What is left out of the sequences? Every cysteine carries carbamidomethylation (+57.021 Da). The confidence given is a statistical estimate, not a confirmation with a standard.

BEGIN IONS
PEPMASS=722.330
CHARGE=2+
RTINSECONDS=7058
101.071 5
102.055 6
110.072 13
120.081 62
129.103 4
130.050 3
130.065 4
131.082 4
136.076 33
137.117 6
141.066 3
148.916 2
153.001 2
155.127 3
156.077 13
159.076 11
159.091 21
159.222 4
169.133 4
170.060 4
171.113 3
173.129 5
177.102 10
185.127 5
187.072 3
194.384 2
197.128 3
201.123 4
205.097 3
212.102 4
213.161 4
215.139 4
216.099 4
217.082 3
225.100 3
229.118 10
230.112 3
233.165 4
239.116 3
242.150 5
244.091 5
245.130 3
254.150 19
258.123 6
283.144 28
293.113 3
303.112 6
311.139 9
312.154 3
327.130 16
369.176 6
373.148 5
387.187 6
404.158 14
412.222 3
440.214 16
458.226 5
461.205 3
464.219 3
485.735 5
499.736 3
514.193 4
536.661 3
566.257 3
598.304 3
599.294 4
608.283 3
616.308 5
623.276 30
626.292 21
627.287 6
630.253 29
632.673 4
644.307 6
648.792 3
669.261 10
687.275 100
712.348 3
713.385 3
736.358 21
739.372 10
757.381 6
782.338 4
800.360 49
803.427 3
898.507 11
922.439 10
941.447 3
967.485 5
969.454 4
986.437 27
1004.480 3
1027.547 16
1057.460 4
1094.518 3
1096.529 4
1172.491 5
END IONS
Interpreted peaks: 156.077 is y1 +H; 303.112 is y2 +M[Oxidation]; 404.158 is y3 +T; 630.253 is y5 +PE; 687.275 is y6 +G; 800.360 is y7 +I; 986.437 is y8 +W; 1057.460 is y9 +A; 1172.491 is y10 +D; 159.076 is b2 +GT; 387.187 is b4 +LD; 458.226 is b5 +A; 644.307 is b6 +W; 757.381 is b7 +I; 239.116 is y2-CH4SO; 566.257 is y5-CH4SO; 623.276 is y6-CH4SO; 669.261 is y6-H2O; 736.358 is y7-CH4SO; 782.338 is y7-H2O; 922.439 is y8-CH4SO; 141.066 is b2-H2O; 254.150 is b3-H2O; 369.176 is b4-H2O; 440.214 is b5-H2O; 626.292 is b6-H2O; 739.372 is b7-H2O; 131.082 is a2; 616.308 is a6; 171.113 is internal-IG; 187.072 is internal-DA; 197.128 is internal-TL-H2O; 201.123 is internal-LD-CO; 215.139 is internal-TL; 229.118 is internal-LD; 258.123 is internal-AW; 373.148 is internal-DAW; 102.055 is imm. E; 110.072 is imm. H; 159.091 is imm. W
Top hit: GTLDAWIGPETM[Oxidation]H, probability 99%
Modified residues: oxidation on M12
Theoretical neutral mass: 1442.6500 Da
Explained intensity: 59%
Protein: Voltage-gated monoatomic cation channel TMEM109 (TMEM109, Q9BVC6)
Residues: 63-75
Neutral mass: 1442.645 Da
Order not fixed by the main ion series: G1-T2, P9-E10

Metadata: The sample under study is from Homo sapiens. Fragmentation used: HCD.